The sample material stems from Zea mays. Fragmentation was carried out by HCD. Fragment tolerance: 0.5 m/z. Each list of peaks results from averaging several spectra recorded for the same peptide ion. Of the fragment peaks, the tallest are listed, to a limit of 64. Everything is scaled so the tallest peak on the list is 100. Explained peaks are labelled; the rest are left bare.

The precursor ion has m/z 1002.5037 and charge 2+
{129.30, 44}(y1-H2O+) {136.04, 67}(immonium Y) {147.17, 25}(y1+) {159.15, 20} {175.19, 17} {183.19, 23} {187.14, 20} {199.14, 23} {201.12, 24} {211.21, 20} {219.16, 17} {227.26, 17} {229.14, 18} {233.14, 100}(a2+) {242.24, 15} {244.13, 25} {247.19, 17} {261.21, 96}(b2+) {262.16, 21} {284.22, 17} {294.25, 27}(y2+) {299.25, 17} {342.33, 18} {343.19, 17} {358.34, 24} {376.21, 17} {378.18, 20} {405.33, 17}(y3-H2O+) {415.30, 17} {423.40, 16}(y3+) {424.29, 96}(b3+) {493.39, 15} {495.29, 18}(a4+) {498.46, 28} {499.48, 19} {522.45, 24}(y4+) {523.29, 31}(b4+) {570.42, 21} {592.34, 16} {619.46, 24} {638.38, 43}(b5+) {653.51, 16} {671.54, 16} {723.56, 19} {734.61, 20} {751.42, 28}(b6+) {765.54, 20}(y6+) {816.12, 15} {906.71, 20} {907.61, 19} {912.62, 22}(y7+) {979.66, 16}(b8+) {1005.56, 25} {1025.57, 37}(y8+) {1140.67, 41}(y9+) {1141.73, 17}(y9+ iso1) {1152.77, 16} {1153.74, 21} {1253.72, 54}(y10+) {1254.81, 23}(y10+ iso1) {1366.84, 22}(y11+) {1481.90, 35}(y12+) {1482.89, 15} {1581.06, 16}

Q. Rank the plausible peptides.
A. PYYVDIIDLFNEVEFK (high)

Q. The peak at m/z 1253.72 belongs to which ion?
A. You are looking at y10+ at m/z 1253.72, which corresponds to the last 10 residues (IDLFNEVEFK), charge 1+.

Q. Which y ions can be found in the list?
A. y1, y2, y3, y4, y6, y7, y8, y9, y10, y11 and y12.

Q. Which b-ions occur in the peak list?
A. b2, b3, b4, b5, b6 and b8.

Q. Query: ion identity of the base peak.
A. That peak, m/z 233.14, is a2+: the first 2 residues (PY), charge 1+, minus CO.